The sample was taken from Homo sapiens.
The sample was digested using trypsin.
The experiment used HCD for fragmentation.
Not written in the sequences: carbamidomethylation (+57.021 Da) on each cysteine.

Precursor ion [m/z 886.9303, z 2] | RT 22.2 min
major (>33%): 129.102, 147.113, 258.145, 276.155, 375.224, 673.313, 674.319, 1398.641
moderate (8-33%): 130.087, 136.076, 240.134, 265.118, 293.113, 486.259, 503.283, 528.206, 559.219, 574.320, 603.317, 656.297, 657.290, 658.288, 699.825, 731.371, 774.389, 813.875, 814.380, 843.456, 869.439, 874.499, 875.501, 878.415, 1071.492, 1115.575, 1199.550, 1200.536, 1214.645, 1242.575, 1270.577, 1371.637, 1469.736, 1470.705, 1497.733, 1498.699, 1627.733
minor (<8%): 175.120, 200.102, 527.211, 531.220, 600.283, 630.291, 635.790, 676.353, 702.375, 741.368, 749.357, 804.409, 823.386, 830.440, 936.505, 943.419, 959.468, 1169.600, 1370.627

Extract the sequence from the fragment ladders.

The precursor ion (m/z 886.9303, charge 2+) has a neutral mass of 1771.846 Da.

The y series is read from the C-terminus and starts from water plus a proton (19.018):
y1 147.113: +128.095 = K
y2 276.155: +129.042 = E
y3 375.224: +99.069 = V
y4 503.283: +128.059 = Q
y5 574.320: +71.037 = A
y6 702.375: +128.055 = Q
y7 830.440: +128.065 = Q
y8 959.468: +129.028 = E
y9 1115.575: +156.107 = R
y10 1214.645: +99.070 = V
The last y ion falls 558.21 short of MH+, which corresponds to a gap, left open

The b-ion series, read from the N-terminus, with a start of 1.007 (one proton):
b2 293.113: +292.106 = perhaps E + Y (order unknown)
b4 559.219: +266.106 = perhaps E + H (order unknown)
b5 658.288: +99.069 = V
b6 814.380: +156.092 = R
b7 943.419: +129.039 = E
b8 1071.492: +128.073 = Q
b9 1199.550: +128.058 = Q
b10 1270.577: +71.027 = A
b11 1398.641: +128.064 = Q
From the last b ion up to MH+ less water: 356.20 = a gap, left open

What the steps support is <292.106><266.106>VREQQAQVEK; they leave the rest open.

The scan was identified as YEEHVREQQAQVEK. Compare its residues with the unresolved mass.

YE accounts for the 292.106 gap (calc. 292.106).
EH accounts for the 266.106 gap (calc. 266.102).
Total: 1771.849 Da calculated, 1771.846 Da from the precursor.

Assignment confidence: 99%
Fragment annotation: 147.113: y1 +K; 276.155: y2 +E; 375.224: y3 +V; 503.283: y4 +Q; 574.320: y5 +A; 702.375: y6 +Q; 830.440: y7 +Q; 959.468: y8 +E; 1115.575: y9 +R; 1214.645: y10 +V; 676.353: y11++ +H; 293.113: b2 +YE; 559.219: b4 +EH; 658.288: b5 +V; 814.380: b6 +R; 943.419: b7 +E; 1071.492: b8 +Q; 1199.550: b9 +Q; 600.283: b9++; 1270.577: b10 +A; 635.790: b10++; 1398.641: b11 +Q; 699.825: b11++; 1497.733: b12 +V; 749.357: b12++; 813.875: b13++ +E; 129.102: y1-H2O; 130.087: y1-NH3; 258.145: y2-H2O; 486.259: y4-NH3; 265.118: a2; 531.220: a4; 630.291: a5; 878.415: prec-NH3++; 200.102: internal-QA; 136.076: Imm-Y